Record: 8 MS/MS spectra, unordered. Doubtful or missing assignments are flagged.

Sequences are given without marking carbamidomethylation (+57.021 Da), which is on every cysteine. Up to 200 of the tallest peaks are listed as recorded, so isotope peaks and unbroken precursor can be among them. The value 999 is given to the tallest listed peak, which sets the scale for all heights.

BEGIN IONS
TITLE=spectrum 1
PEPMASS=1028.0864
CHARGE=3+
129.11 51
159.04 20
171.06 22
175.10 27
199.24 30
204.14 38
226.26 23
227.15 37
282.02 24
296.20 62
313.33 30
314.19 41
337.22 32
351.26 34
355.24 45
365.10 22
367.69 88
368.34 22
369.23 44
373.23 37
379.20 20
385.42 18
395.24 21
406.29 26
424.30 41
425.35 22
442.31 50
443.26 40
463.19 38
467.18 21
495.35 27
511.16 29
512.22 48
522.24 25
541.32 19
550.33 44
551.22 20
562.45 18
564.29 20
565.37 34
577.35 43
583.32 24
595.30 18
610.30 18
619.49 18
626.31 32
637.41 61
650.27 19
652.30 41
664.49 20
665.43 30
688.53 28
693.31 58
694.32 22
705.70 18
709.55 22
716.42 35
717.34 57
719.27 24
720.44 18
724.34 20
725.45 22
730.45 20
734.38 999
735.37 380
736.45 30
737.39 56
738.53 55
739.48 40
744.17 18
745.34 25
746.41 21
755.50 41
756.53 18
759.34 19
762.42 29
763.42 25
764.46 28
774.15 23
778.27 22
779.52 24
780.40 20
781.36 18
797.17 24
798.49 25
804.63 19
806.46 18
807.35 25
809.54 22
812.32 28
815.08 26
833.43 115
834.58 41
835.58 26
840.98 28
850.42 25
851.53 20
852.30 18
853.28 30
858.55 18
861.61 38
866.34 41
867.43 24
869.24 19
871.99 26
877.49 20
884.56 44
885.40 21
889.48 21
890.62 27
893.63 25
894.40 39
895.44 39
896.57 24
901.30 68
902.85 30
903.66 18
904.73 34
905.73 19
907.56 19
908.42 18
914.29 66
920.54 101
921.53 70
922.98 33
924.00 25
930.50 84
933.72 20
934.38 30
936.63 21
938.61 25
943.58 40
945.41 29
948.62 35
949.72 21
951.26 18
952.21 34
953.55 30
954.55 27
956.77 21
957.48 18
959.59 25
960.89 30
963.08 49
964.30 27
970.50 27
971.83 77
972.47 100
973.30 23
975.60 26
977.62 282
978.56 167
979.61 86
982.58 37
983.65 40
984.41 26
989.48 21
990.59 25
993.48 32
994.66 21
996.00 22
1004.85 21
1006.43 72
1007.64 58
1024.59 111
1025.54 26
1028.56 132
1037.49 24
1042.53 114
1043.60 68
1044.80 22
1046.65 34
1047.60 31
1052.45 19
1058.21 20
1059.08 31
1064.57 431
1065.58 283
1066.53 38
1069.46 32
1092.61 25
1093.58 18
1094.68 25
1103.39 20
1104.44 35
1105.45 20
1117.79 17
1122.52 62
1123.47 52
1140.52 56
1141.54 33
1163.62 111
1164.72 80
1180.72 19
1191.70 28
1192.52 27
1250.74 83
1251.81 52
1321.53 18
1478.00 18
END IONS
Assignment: EDKS(+79.97)PSEESAPTTS(+79.97)PESVSGSVPSSGSSGR
Certainty: 70%
Close rivals: EDKS(+79.97)PSEESAPTT(+79.97)SPESVSGSVPSSGSSGR, probability 10%; EDKS(+79.97)PSEESAPT(+79.97)TSPESVSGSVPSSGSSGR, probability 5%; EDKSPS(+79.97)EESAPTTS(+79.97)PESVSGSVPSSGSSGR, probability 5%
Protein match: UV excision repair protein RAD23 homolog A (RAD23A, P54725)
Taxon: Homo sapiens
Marked peaks for the first candidate:
175.10  y1
227.15  b2-H2O
355.24  b3-H2O
367.69  y8++
373.23  b3
406.29  y4
463.19  y5
550.33  y6
551.22  y6 iso1
626.31  b6-H3PO4
716.42  y8-H2O
734.38  y8
735.37  y8 iso1
833.43  y9
834.58  y9 iso1
853.28  b7
920.54  y10
921.53  y10 iso1
977.62  y11
978.56  y11 iso1
1042.53  b10-H3PO4
1043.60  b10-H3PO4 iso1
1064.57  y12
1065.58  y12 iso1
1069.46  b9
1140.52  b10
1141.54  b10 iso1
1163.62  y13
1164.72  y13 iso1
1250.74  y14
1251.81  y14 iso1

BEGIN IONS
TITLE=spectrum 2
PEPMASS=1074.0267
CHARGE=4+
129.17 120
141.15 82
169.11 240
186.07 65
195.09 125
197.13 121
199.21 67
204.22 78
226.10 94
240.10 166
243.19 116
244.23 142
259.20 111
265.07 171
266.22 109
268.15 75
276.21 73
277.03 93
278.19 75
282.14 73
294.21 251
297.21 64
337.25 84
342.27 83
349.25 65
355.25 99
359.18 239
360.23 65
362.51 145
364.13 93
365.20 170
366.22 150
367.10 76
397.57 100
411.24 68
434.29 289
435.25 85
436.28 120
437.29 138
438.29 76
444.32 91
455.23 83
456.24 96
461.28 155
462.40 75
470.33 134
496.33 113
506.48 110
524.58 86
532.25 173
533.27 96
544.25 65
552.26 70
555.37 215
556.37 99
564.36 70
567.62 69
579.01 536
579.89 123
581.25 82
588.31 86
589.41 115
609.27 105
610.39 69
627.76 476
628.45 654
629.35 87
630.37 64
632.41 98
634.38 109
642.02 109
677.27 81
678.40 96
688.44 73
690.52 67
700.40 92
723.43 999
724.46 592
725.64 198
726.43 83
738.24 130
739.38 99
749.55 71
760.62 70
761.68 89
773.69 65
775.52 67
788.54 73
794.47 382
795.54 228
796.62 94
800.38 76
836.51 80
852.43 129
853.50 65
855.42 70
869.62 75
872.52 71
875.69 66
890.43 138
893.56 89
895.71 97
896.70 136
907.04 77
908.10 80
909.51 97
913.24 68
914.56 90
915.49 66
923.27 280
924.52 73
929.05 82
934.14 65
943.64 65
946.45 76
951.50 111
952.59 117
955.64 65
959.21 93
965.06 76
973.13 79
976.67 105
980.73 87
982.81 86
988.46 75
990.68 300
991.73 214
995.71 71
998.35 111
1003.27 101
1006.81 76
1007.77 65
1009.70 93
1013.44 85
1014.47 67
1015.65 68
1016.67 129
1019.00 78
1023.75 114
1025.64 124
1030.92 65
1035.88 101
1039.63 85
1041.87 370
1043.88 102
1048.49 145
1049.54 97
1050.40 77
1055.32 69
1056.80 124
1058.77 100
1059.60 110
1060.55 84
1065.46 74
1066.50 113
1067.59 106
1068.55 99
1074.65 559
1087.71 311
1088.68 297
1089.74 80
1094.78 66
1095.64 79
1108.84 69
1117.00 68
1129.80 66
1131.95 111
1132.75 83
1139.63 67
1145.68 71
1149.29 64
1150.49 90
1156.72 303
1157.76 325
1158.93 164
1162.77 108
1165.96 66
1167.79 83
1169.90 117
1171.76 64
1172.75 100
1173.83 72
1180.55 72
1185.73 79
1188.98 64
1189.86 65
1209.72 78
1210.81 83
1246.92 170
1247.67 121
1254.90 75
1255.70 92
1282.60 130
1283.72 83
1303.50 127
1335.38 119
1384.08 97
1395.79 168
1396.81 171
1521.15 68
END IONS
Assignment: none found

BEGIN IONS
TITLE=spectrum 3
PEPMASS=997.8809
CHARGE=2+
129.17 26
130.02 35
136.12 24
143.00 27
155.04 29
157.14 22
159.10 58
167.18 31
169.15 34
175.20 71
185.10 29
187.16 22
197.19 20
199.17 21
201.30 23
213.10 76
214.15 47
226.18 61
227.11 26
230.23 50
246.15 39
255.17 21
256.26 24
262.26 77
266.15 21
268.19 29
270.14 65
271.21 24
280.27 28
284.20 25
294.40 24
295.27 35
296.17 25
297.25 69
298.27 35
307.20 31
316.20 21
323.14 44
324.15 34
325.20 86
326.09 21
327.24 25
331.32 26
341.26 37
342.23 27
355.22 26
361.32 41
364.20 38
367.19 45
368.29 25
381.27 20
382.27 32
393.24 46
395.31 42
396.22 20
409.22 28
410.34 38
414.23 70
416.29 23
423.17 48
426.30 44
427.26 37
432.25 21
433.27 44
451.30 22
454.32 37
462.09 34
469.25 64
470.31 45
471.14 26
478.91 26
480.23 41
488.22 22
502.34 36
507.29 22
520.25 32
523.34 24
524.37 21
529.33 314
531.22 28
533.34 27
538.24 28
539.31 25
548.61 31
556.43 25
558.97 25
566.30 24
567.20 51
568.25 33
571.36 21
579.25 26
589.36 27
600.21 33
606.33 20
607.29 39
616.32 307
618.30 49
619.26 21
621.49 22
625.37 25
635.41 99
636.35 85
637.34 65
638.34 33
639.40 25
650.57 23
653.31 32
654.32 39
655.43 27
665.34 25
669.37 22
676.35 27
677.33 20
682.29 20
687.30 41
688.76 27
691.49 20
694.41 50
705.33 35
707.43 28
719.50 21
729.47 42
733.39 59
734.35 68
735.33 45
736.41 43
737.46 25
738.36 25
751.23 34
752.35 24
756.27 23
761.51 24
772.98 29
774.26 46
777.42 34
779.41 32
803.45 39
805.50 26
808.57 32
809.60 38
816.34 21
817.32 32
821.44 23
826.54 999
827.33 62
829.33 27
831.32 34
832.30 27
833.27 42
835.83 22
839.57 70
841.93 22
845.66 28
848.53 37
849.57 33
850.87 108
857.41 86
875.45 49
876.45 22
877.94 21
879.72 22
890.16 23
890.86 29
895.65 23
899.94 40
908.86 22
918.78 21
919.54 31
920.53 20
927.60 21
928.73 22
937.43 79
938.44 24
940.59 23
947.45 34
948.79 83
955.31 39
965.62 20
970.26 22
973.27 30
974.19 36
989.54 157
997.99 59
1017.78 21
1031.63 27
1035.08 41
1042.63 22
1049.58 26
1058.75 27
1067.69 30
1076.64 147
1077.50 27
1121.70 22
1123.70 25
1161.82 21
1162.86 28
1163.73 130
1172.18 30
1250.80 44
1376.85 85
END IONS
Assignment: SS(+79.97)S(+79.97)VGSS(+79.97)SSYPISPAVSR
Certainty: 15%
Close rivals: SS(+79.97)S(+79.97)VGS(+79.97)SSSYPISPAVSR, probability 15%; S(+79.97)SS(+79.97)VGSS(+79.97)SSYPISPAVSR, probability 15%; S(+79.97)S(+79.97)SVGSS(+79.97)SSYPISPAVSR, probability 15%
Marked peaks for the first candidate:
136.12  imm Y
175.20  y1
255.17  b2
262.26  y2
324.15  b3-H3PO4
361.32  y3
423.17  b4-H3PO4
432.25  y4
480.23  b5-H3PO4
529.33  y5
567.20  b6-H3PO4
616.32  y6
729.47  y7
826.54  y8
948.79  p-H3PO4++
1076.64  y10
1077.50  y10 iso1
1163.73  y11
1376.85  y14-H3PO4

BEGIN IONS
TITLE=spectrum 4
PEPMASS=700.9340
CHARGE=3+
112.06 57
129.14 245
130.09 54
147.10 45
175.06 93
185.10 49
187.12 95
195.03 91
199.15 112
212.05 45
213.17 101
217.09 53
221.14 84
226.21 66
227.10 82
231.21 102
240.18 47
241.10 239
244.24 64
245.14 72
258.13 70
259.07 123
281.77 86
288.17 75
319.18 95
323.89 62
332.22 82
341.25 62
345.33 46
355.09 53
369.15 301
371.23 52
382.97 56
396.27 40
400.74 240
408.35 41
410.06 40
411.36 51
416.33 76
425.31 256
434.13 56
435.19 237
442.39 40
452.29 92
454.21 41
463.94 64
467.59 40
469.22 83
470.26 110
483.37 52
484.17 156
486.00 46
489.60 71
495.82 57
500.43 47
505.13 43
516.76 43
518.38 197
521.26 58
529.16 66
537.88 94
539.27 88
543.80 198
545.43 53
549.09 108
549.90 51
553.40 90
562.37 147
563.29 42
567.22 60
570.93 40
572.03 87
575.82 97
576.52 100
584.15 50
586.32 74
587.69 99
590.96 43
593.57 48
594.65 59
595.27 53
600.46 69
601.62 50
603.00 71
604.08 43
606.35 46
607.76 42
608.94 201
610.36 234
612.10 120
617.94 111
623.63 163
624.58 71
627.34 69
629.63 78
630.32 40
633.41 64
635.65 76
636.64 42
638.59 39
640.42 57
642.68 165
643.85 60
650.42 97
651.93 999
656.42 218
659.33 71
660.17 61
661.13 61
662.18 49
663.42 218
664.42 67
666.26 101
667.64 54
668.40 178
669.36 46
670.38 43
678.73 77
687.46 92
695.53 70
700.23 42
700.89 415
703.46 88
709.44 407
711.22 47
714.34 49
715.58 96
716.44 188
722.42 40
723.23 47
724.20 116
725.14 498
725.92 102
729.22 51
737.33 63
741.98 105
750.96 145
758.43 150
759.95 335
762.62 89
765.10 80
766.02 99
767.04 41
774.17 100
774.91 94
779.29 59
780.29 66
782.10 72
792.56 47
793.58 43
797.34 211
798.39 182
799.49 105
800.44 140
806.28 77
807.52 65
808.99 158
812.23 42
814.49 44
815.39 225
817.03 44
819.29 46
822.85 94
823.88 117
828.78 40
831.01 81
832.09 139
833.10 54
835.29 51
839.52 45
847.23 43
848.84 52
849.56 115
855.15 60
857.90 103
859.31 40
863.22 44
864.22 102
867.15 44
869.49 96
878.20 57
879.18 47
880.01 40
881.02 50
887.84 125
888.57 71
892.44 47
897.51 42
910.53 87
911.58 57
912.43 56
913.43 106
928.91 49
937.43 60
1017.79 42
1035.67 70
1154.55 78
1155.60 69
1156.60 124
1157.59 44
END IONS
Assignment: EEQTDT(+79.97)S(+79.97)DGESVTHHIR
Certainty: 75%
Close rivals: EEQT(+79.97)DTS(+79.97)DGESVTHHIR, probability 20%
Protein match: Guanine nucleotide-binding protein-like 1 (GNL1, P36915)
Taxon: Homo sapiens
Marked peaks for the first candidate:
175.06  y1
241.10  b2-H2O
259.07  b2
288.17  y2
369.15  b3-H2O
425.31  y3
470.26  b4-H2O
518.38  y9++
562.37  y4 or b9++
575.82  y10++
663.42  y5
664.42  y5 iso1
668.40  p-H3PO4+++
762.62  y6
808.99  y14-H3PO4++
849.56  y7
857.90  y14++

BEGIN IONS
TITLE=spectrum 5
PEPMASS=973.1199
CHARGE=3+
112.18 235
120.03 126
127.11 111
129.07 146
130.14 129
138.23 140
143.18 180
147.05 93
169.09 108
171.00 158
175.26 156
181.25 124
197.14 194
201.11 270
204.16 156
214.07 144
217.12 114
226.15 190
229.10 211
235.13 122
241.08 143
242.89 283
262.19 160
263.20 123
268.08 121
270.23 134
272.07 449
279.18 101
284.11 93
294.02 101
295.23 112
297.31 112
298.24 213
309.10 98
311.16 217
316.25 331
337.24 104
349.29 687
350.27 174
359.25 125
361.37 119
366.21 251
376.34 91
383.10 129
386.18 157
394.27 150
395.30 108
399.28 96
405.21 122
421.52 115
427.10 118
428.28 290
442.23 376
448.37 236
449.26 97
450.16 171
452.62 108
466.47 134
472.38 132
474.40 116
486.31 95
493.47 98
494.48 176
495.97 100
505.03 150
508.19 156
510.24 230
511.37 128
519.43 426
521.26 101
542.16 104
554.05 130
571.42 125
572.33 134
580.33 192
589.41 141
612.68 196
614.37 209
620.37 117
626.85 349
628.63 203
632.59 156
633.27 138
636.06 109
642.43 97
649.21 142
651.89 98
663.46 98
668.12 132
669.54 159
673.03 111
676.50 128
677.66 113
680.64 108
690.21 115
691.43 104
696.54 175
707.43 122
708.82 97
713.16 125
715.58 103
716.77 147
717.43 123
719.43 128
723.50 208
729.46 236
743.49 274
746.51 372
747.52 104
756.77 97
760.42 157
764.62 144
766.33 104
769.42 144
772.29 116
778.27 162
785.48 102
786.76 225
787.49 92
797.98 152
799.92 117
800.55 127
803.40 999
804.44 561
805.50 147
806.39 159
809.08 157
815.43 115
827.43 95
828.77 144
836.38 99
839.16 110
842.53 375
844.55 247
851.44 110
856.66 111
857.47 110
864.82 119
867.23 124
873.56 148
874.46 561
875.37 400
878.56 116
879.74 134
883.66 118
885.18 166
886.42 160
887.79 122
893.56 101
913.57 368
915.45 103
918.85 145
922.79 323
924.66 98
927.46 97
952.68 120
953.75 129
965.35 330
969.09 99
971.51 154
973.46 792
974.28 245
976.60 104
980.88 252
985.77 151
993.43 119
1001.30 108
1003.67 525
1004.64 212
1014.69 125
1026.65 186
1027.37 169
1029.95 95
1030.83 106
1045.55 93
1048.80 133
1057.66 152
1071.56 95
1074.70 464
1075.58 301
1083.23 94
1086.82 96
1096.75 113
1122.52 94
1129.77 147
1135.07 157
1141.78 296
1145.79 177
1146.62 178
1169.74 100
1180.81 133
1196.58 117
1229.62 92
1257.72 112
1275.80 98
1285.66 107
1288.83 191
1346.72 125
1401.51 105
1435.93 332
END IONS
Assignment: LDSPPPS(+79.97)PITEASEAAEAAEAGNLAVSSR
Certainty: 70%
Close rivals: LDS(+79.97)PPPSPITEASEAAEAAEAGNLAVSSR, probability 10%; LDSPPPSPIT(+79.97)EASEAAEAAEAGNLAVSSR, probability 10%; LDSPPPSPITEAS(+79.97)EAAEAAEAGNLAVSSR, probability 5%
Protein match: 182 kDa tankyrase-1-binding protein (TNKS1BP1, Q9C0C2)
Taxon: Homo sapiens
Marked peaks for the first candidate:
175.26  y1
229.10  b2
262.19  y2
316.25  b3
349.29  y3
350.27  y3 iso1
448.37  y4
449.26  y4 iso1
510.24  b5
519.43  y5
632.59  y6
746.51  y7
747.52  y7 iso1
803.40  y8
804.44  y8 iso1
874.46  y9
875.37  y9 iso1
913.57  b18-H2O++
922.79  b18++
1003.67  y10
1004.64  y10 iso1
1074.70  y11
1075.58  y11 iso1
1145.79  y12
1285.66  b12

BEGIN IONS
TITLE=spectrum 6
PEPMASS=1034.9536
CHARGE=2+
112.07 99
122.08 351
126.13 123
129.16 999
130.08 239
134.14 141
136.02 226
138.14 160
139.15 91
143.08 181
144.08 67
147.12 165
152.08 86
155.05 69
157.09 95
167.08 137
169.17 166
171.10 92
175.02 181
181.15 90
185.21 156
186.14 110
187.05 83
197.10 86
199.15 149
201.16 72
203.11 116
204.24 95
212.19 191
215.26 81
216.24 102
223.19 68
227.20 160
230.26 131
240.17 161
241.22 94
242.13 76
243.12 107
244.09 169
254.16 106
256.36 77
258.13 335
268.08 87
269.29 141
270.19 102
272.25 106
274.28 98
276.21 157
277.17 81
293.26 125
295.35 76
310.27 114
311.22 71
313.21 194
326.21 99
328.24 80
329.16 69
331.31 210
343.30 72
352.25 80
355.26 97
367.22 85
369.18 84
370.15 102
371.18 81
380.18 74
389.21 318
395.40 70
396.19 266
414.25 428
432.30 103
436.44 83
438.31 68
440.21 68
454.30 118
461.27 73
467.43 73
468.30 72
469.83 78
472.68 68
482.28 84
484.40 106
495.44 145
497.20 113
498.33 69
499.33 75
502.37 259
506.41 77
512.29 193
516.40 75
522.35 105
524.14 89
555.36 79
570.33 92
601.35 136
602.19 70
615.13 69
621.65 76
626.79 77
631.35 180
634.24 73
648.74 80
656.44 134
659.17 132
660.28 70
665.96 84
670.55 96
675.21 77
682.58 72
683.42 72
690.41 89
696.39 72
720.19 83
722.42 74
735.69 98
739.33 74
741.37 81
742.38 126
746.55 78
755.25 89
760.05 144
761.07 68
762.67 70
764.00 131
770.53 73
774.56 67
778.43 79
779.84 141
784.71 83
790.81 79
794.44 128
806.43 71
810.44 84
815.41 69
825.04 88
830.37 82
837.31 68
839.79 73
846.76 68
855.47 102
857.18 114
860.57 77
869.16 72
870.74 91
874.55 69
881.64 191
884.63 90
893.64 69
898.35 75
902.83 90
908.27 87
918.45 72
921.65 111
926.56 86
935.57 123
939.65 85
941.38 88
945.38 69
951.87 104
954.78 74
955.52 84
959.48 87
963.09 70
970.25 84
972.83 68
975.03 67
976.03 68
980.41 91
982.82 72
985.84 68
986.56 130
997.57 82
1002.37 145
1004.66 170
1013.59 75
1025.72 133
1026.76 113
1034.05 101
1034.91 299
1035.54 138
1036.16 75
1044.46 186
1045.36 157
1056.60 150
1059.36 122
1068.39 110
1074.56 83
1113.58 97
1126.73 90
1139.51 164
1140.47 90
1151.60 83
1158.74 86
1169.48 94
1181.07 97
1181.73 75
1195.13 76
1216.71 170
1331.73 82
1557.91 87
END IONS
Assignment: TTKT(+79.97)PEDGDYSYEIIEK
Certainty: 98%
Close rivals: -
Error: +0.0 ppm
Share of listed intensity explained: 23%
Backbone bonds with an ion: 13 of 16
Protein match: Microtubule-associated protein 1B (MAP1B, P46821)
Taxon: Homo sapiens
Marked peaks:
129.16  y1-H2O
136.02  imm Y
147.12  y1
175.02  a2
185.21  b2-H2O
203.11  b2
258.13  y2-H2O
276.21  y2
313.21  b3-H2O
331.31  b3
389.21  y3
414.25  b4-H3PO4
484.40  y4-H2O or a4
502.37  y4
512.29  b4
631.35  y5
755.25  b7-H3PO4
794.44  y6
881.64  y7
1044.46  y8
1045.36  y8 iso1
1216.71  y10
1331.73  y11
1557.91  y13

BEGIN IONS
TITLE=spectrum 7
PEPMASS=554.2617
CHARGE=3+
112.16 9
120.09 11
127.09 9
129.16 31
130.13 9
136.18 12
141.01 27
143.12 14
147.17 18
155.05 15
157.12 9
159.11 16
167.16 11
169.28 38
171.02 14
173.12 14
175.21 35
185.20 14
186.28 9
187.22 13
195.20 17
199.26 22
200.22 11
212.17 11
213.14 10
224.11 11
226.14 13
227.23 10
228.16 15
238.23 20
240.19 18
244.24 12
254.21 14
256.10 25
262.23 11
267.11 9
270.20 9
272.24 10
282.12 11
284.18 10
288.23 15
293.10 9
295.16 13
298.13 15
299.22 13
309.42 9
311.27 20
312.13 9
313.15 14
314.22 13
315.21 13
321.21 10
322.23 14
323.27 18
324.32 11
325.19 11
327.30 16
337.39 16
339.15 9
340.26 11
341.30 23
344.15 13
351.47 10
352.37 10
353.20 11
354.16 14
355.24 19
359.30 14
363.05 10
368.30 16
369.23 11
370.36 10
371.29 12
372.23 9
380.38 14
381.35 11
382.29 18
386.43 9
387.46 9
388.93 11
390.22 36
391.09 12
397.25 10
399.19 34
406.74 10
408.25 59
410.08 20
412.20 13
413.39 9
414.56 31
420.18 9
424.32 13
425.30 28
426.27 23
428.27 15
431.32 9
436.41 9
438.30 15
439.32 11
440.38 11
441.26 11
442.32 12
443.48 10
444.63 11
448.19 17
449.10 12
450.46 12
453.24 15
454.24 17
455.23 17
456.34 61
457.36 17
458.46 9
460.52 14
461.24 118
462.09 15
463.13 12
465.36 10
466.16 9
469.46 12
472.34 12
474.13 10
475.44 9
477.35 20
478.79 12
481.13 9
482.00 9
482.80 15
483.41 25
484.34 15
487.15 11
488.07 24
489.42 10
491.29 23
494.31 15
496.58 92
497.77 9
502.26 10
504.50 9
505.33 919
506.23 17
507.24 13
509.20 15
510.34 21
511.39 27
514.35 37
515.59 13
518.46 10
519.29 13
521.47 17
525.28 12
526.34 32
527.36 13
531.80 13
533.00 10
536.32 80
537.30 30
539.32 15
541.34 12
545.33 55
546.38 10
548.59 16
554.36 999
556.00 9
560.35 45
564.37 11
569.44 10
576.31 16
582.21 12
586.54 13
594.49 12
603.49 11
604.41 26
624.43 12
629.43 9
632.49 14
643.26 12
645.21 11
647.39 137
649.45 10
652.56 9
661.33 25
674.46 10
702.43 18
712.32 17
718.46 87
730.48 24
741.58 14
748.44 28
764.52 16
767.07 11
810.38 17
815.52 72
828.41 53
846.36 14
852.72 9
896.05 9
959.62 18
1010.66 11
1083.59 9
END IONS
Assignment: GPS(+79.97)PSPVGSPASVAQSR
Certainty: 85%
Close rivals: GPSPS(+79.97)PVGSPASVAQSR, probability 15%
Error: +0.9 ppm
Share of listed intensity explained: 29%
Backbone bonds with an ion: 7 of 16
Protein match: AT-rich interactive domain-containing protein 1A (ARID1A, O14497)
Taxon: Homo sapiens
Marked peaks for the first candidate:
175.21  y1
390.22  y3
391.09  y3 iso1
461.24  y4
462.09  y4 iso1
505.33  b6-H3PO4
560.35  y5
604.41  b7-H3PO4
647.39  y6
661.33  b8-H3PO4
718.46  y7
748.44  b9-H3PO4
815.52  y8
828.41  b9-H2O

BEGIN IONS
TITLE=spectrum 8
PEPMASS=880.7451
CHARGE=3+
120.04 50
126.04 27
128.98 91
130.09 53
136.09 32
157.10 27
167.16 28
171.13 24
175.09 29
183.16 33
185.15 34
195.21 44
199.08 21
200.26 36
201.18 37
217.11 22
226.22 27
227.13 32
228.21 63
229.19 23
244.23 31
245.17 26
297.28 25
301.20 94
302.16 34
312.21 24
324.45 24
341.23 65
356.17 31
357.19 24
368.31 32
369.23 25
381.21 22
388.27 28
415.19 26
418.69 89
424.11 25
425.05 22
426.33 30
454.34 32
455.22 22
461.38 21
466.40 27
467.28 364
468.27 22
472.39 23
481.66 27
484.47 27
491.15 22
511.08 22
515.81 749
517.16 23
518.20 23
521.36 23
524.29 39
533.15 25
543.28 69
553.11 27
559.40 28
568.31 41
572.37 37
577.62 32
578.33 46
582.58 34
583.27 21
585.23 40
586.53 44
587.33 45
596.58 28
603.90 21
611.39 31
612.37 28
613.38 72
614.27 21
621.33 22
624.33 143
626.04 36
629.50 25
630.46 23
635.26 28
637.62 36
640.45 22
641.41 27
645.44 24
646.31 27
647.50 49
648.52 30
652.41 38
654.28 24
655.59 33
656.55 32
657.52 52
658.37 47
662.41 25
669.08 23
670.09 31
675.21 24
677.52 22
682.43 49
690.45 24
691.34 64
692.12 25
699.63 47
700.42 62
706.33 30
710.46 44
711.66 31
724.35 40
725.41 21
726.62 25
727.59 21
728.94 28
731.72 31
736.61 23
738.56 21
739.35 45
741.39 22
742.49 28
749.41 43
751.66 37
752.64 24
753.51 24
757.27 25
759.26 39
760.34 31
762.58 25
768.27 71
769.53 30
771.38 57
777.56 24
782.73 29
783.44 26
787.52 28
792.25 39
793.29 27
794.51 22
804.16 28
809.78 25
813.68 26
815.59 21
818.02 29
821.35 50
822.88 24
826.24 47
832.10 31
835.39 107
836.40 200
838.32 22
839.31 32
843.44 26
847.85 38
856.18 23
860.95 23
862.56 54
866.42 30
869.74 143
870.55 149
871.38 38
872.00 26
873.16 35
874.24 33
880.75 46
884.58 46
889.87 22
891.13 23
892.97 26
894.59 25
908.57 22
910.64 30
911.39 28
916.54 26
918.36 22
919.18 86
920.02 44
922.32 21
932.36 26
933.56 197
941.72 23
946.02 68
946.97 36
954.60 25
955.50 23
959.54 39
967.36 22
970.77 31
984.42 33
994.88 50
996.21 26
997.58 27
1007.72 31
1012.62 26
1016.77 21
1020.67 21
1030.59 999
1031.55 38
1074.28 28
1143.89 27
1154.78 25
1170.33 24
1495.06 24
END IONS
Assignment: unidentified

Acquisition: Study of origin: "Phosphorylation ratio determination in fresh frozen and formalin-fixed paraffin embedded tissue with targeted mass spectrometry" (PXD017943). This one is from Homo sapiens. The study tests whether targeted parallel reaction monitoring (PRM) can determine phosphorylation ratios of selected phosphosites (AHNAK, CAMK2D, EIF4B, EGFR) in formalin-fixed paraffin-embedded (FFPE) tissue as well as in fresh frozen (FF) tissue. Normal brain and glioblastoma tissues were processed in parallel as FF and FFPE, with stable isotope labelled peptide spikes and repeated processing and injections to assess reproducibility. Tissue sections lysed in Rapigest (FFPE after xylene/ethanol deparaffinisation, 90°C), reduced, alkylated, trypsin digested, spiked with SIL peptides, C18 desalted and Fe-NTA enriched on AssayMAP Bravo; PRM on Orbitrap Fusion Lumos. The spectra were recorded on Orbitrap Fusion Lumos. Fragment m/z values are accurate only to about 0.5.